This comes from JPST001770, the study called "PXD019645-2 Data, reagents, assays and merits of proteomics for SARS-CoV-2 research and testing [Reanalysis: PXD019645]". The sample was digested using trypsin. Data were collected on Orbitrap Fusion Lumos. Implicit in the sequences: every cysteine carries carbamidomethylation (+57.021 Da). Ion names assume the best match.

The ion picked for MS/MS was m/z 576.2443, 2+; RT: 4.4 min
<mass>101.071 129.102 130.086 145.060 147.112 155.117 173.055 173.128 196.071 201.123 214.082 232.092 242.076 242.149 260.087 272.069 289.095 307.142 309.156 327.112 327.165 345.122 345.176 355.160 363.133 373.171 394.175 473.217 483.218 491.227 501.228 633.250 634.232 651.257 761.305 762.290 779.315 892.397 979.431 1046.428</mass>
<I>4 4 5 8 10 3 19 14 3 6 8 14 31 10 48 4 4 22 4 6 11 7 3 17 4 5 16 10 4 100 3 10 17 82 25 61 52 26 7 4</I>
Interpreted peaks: {"147.112": "y1+ +K", "307.142": "y2+ +C", "394.175": "y3+ +S", "491.227": "y4+ +P", "651.257": "y5+ +C", "779.315": "y6+ +Q", "892.397": "y7+ +L", "979.431": "y8+ +S", "173.055": "b2+ +DG", "260.087": "b3+ +S", "373.171": "b4+ +L", "501.228": "b5+ +Q", "129.102": "y1-H2O+", "130.086": "y1-NH3+", "473.217": "y4-H2O+", "633.250": "y5-H2O+", "634.232": "y5-NH3+", "761.305": "y6-H2O+", "762.290": "y6-NH3+", "242.076": "b3-H2O+", "355.160": "b4-H2O+", "483.218": "b5-H2O+", "145.060": "a2+", "232.092": "a3+", "345.176": "a4+", "173.128": "SL-CO internal", "201.123": "SL internal", "242.149": "LQ internal", "289.095": "QC internal", "327.112": "CPS-H2O internal", "345.122": "CPS internal", "101.071": "Q immonium"}
Sequences that fit:
* DGSLQCPSCK (99%)
PTMs: only the fixed ones
Chemical formula: C44H74N14O18S2
Monoisotopic mass: 1150.4747 Da
Backbone bonds with an ion: 8 of 9
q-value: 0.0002
Measured neutral mass: 1150.474 Da